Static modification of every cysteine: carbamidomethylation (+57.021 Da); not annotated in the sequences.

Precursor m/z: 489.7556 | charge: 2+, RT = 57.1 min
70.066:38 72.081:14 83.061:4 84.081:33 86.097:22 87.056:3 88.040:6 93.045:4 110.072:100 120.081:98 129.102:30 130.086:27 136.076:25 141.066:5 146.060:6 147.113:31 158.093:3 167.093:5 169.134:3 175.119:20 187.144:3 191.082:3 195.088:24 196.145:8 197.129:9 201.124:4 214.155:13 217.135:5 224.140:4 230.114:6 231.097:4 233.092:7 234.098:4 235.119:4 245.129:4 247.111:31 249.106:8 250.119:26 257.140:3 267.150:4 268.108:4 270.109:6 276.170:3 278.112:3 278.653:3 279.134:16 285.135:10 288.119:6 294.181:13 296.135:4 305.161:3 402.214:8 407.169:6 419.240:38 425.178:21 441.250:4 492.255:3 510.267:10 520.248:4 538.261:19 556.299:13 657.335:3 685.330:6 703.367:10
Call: HGTEIFFK, 99%
Chemical formula: C47H67N11O12
Calculated mass: 977.4971 Da
Matched intensity: 55%
Measured neutral mass: 977.497 Da
Order not fixed by the main ion series: H1-G2
Peak identities:
  147.113 y1
  294.181 y2
  441.250 y3
  195.088 b2
  296.135 b3
  425.178 b4
  538.261 b5
  685.330 b6
  129.102 y1-H2O
  130.086 y1-NH3
  276.170 y2-H2O
  407.169 b4-H2O
  520.248 b5-H2O
  167.093 a2
  510.267 a5
  657.335 a6
  231.097 TE internal
  270.109 GTE-H2O internal
  288.119 GTE internal
  84.081 immonium K-NH3
  86.097 immonium L/I
  110.072 immonium H
  120.081 immonium F

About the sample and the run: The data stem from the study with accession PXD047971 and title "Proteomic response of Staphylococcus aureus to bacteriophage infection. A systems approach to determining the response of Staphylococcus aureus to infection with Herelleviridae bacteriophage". Biological source: Staphylococcus aureus. The sample: strain: SA191REV (sequence type 239); material: cells; medium: LB. Enzyme used for proteolysis: trypsin. Which instrument? Q Exactive HF.